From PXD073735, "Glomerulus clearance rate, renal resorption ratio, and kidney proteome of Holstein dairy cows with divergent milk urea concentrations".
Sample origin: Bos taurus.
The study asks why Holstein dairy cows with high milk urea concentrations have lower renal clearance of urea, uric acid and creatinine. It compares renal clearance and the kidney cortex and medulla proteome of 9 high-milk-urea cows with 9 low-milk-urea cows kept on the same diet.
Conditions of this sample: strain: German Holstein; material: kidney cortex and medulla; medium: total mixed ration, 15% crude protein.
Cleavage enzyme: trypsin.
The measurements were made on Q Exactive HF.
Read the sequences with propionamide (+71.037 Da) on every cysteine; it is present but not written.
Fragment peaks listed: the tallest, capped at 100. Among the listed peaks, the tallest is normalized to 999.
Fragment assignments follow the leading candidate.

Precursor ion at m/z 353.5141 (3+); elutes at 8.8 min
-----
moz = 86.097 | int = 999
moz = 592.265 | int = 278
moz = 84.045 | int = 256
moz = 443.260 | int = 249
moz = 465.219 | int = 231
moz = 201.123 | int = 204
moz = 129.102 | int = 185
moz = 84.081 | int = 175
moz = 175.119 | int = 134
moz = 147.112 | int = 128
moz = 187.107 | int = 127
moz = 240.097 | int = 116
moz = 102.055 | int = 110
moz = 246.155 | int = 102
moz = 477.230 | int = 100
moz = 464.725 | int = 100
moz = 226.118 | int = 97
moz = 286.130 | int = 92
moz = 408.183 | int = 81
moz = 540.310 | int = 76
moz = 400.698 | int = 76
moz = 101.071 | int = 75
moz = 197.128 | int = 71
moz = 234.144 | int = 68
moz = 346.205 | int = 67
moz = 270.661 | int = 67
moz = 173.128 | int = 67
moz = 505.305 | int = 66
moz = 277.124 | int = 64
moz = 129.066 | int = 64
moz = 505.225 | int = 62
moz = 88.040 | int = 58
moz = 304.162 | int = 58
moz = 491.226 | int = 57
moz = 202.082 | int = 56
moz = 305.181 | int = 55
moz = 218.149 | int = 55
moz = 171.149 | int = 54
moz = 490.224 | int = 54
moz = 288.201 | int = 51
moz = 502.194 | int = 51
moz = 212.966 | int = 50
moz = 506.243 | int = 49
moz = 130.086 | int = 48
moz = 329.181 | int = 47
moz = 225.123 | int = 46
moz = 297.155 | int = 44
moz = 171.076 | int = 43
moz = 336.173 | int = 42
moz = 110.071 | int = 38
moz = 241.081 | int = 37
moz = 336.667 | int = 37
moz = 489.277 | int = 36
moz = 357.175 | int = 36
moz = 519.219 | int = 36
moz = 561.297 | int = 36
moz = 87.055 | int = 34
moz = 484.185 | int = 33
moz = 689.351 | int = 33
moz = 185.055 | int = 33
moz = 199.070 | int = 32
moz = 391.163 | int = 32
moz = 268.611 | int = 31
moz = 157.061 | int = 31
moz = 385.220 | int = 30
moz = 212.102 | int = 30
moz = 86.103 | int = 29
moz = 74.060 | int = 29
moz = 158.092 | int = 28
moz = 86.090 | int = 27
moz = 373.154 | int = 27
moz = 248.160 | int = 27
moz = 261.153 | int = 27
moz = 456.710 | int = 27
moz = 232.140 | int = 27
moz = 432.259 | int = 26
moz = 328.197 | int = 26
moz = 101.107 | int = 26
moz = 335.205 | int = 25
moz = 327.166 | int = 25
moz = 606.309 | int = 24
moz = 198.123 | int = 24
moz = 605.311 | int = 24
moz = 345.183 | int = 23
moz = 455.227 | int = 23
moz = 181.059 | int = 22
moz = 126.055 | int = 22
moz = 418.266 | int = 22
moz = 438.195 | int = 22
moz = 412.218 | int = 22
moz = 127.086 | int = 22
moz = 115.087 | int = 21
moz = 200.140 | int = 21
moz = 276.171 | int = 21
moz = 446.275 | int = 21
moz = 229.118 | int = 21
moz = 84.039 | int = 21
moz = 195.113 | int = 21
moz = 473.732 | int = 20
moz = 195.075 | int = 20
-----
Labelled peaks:
74.060: y1++
84.045: imm Q-NH3
84.081: imm K-NH3
88.040: imm D
101.071: imm Q
101.107: a1
129.102: y1-H2O
130.086: y1-NH3
147.112: y1
200.140: y2-H2O
201.123: y2-NH3
218.149: y2
270.661: y5++
327.166: b3-CH4SO
328.197: y3-H2O
329.181: y3-NH3
346.205: y3
357.175: b6++
373.154: b3-H2O
391.163: b3
443.260: y4
456.710: b8++
491.226: a4
502.194: b4-NH3
519.219: b4
540.310: y5
Peptide call: KM[Oxidation]DQPPQAK
Match confidence: 0.99
Mods: oxidation on M2; Molecular formula: C44H75N13O15S; Matched intensity: 30%; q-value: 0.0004; Protein match: Heat shock 70 kDa protein 4 (HSPA4, E1BBY7); Protein's organism: Bos taurus; Precursor neutral mass: 1057.520 Da; Order not shown by the fragments: K1-D3